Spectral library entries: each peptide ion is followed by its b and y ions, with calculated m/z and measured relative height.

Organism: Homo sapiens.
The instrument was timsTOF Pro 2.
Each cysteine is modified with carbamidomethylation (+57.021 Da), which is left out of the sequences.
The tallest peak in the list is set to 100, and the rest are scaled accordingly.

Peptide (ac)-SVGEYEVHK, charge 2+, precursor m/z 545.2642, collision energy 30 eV
229.118 77 b2
286.140 81 b3
415.182 60 b4
675.346 95 y5
804.389 26 y6
861.410 100 y7
960.479 58 y8

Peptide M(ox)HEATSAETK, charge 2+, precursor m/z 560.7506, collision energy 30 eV
285.102 39 b2
414.144 100 b3
535.272 31 y5
636.320 44 y6
673.261 87 b6
707.357 32 y7
744.298 23 b7
836.400 71 y8
873.341 33 b8

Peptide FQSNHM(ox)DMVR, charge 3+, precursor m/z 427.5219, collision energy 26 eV
402.678 100 y6++
405.228 79 y3
459.700 77 y7++
503.216 85 y8++
520.255 42 y4
567.245 39 y9++
667.290 74 y5
804.349 55 y6

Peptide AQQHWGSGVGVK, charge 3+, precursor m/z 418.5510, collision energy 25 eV
459.293 74 y5
463.746 37 y9++
465.220 51 b4
527.775 95 y10++
603.346 100 y7
789.425 13 y8

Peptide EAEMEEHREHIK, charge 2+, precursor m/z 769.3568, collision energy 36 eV
260.197 72 y2
330.130 76 b3
397.256 100 y3
682.399 52 y5
719.255 93 b6
819.458 50 y6
856.314 50 b7
948.501 24 y7
1077.544 50 y8
1208.584 28 y9
1278.517 22 b10

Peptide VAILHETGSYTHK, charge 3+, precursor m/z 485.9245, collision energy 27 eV
284.172 53 y2
284.197 19 b3
332.195 33 b6++
385.219 16 y3
530.246 52 y9++
548.283 19 y4
586.788 38 y10++
586.801 60 b11++
635.315 22 y5
643.330 52 y11++
663.382 8 b6
678.849 100 y12++
692.336 69 y6
793.384 29 y7
922.427 35 y8
1059.485 33 y9

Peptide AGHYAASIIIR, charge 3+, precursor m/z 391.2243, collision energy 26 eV
266.125 39 b3
286.135 34 b6++
288.203 37 y2
329.651 17 b7++
401.287 100 y3
429.188 29 b4
500.225 45 b5
514.371 33 y4
571.262 17 b6
601.403 26 y5
658.294 19 b7
672.440 6 y6
743.477 9 y7
771.378 17 b8
906.541 4 y8

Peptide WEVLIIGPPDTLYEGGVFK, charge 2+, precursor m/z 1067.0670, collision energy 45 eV
294.181 5 y2
316.129 38 b2
393.250 4 y3
415.198 96 b3
450.271 9 y4
507.293 11 y5
528.282 92 b4
636.335 4 y6
641.366 100 b5
754.450 91 b6
799.398 14 y7
811.471 48 b7
908.524 10 b8
912.483 11 y8
1013.530 10 y9
1128.557 2 y10
1225.610 4 y11
1322.663 25 y12
1379.684 16 y13
1492.768 7 y14
1605.852 2 y15

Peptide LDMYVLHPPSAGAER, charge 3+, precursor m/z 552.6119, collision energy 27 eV
229.118 14 b2
360.159 52 b3
392.701 87 y8++
503.257 48 y5
517.773 72 y10++
567.307 30 y11++
622.291 43 b5
648.838 69 y12++
687.342 22 y7
714.359 58 y13++
771.872 100 y14++
784.395 33 y8
921.454 12 y9